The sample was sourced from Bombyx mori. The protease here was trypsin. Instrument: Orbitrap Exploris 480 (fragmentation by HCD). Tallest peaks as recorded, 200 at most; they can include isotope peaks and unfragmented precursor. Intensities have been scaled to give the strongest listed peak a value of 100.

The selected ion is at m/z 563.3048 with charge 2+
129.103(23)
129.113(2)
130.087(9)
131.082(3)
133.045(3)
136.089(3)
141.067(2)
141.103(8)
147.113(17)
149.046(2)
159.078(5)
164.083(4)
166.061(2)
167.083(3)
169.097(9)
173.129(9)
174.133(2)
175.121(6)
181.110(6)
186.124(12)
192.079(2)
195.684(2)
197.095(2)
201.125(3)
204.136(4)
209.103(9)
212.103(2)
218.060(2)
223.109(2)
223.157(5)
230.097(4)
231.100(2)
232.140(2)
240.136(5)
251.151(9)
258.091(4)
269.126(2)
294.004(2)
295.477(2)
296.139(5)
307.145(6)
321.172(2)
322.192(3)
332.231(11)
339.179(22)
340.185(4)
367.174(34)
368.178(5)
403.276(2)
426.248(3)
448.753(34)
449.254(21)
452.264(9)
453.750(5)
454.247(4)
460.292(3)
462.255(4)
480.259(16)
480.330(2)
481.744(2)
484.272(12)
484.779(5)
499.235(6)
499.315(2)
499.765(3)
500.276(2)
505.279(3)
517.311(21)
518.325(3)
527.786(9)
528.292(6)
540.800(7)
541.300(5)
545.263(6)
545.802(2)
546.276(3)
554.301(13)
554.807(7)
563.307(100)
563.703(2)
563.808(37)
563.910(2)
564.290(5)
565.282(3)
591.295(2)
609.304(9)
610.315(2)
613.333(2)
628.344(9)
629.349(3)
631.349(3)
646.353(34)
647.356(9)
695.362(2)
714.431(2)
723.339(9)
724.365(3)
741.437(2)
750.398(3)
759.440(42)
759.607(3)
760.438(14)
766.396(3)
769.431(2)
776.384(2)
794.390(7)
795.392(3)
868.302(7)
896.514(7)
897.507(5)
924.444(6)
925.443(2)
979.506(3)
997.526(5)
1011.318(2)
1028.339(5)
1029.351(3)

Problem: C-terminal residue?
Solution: K (lysine).

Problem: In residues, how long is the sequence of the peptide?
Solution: Peptide length = 11 residues.

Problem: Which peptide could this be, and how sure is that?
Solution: ASAHLEGGAK[Carbamidomethyl]K 90%

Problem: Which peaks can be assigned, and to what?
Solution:
m/z 129.10: y1-H2O
m/z 130.09: y1-NH3
m/z 131.08: a2
m/z 141.07: b2-H2O
m/z 147.11: y1
m/z 159.08: b2
m/z 181.11: int AH-CO
m/z 209.10: int AH
m/z 212.10: b3-H2O
m/z 223.16: int HL-CO
m/z 251.15: int HL
m/z 296.14: int SAH
m/z 322.19: int AHL
m/z 332.23: y2
m/z 339.18: a4
m/z 340.19: a4 isotope
m/z 367.17: b4
m/z 368.18: b4 isotope
m/z 448.75: y8^2+
m/z 449.25: y8^2+ isotope
m/z 452.26: a5
m/z 460.29: y4
m/z 462.26: b5-H2O
m/z 480.26: b5
m/z 481.74: b10-NH3^2+
m/z 484.27: y9^2+
m/z 517.31: y5
m/z 527.79: y10^2+
m/z 528.29: y10^2+ isotope
m/z 554.30: precursor-H2O^2+
m/z 554.81: precursor-H2O^2+ isotope
m/z 563.31: precursor^2+
m/z 563.81: precursor^2+ isotope
m/z 591.30: b6-H2O
m/z 609.30: b6
m/z 628.34: y6-H2O
m/z 629.35: y6-H2O isotope
m/z 646.35: y6
m/z 647.36: y6 isotope
m/z 723.34: b8
m/z 741.44: y7-H2O
m/z 759.44: y7
m/z 760.44: y7 isotope
m/z 776.38: b9-H2O
m/z 794.39: b9
m/z 795.39: b9 isotope
m/z 979.51: b10

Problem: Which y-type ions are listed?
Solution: y1, y2, y4, y5, y6, y7, y8, y9 and y10.